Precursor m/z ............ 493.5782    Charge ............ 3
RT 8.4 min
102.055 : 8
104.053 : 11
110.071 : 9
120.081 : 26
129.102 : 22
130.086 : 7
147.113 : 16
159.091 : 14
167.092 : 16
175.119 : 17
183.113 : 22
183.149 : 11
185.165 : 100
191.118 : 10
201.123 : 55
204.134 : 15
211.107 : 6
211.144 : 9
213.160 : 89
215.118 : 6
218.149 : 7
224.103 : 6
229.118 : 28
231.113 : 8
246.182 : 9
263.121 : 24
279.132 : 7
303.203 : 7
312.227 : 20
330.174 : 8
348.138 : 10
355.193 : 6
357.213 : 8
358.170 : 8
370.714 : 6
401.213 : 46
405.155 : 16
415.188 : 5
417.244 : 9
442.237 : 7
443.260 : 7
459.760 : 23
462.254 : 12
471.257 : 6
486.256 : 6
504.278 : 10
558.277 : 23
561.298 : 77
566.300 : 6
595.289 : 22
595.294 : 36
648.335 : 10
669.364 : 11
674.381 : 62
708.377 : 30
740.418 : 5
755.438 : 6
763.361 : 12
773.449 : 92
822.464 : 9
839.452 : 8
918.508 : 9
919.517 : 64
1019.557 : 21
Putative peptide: VKEEVMDWSEVK (confidence 90%)
PTMs: none; Molecular formula: C65H103N15O22S; Monoisotopic mass: 1477.7123 Da; Cleavages seen: 7 of 11; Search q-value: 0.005
Assignments: y1 at 147.113 | y2 at 246.182 | y4 at 462.254 | y5 at 648.335 | y6 at 763.361 | b3 at 357.213 | b4 at 486.256 | y1-H2O at 129.102 | y1-NH3 at 130.086 | b2-NH3 at 211.144 | immonium E at 102.055 | immonium M at 104.053 | immonium W at 159.091

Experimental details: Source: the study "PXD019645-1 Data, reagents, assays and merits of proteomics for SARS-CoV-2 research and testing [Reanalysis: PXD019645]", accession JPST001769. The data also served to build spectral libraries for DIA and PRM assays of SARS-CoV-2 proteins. For digestion, trypsin was used. MS/MS acquired on Orbitrap Fusion Lumos.